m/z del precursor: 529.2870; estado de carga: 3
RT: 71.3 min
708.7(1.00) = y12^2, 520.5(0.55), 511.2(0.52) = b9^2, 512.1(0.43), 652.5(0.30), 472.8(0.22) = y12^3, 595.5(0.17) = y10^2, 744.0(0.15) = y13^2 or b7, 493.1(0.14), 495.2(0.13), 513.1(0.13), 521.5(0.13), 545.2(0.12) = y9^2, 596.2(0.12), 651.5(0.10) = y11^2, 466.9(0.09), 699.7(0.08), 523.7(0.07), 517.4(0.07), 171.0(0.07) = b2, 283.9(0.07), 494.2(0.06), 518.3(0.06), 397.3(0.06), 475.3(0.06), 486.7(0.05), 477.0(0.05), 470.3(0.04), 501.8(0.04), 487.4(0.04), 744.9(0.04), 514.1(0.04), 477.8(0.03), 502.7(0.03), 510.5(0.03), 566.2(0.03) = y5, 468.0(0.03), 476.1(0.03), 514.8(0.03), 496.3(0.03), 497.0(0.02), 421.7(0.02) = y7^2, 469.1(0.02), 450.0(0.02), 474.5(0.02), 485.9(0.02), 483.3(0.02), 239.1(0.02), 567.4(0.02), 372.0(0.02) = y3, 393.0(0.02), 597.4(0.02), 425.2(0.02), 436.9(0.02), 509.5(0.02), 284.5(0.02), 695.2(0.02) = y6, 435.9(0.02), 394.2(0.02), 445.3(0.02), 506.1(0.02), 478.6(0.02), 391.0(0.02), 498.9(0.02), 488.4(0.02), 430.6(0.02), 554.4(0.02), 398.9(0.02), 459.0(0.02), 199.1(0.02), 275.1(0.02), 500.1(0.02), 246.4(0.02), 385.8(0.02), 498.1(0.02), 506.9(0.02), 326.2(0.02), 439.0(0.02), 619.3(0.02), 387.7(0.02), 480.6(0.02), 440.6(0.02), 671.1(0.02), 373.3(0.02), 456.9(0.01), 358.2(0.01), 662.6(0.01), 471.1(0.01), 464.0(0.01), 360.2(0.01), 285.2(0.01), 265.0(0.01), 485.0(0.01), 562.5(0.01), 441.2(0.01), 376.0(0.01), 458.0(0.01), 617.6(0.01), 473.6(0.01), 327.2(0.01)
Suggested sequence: VAILTC(mmts)PFEPPKPK, almost certain
Modified residues: methylthio (MMTS) blocking on C6
Elemental formula: C74H120N16O18S2
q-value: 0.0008
Source protein: T-complex protein 1 subunit epsilon (cct-5, P47209)
Neutral mass: 1584.839 Da
Order not shown by the fragments: V1-A2, C6-P7, K12-K14

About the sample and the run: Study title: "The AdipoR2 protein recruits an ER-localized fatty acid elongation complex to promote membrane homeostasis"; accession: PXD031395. The study's record names Caenorhabditis elegans and Homo sapiens. Sample conditions: material: whole worms; genotype: HA::PAQR-2 (endogenous tag); extract: anti-HA immunoprecipitate; method: Orbitrap Fusion, CID ion trap. Proteins were digested with trypsin. Which fragmentation method? CID. Expect fragment mass errors of up to 0.5 m/z.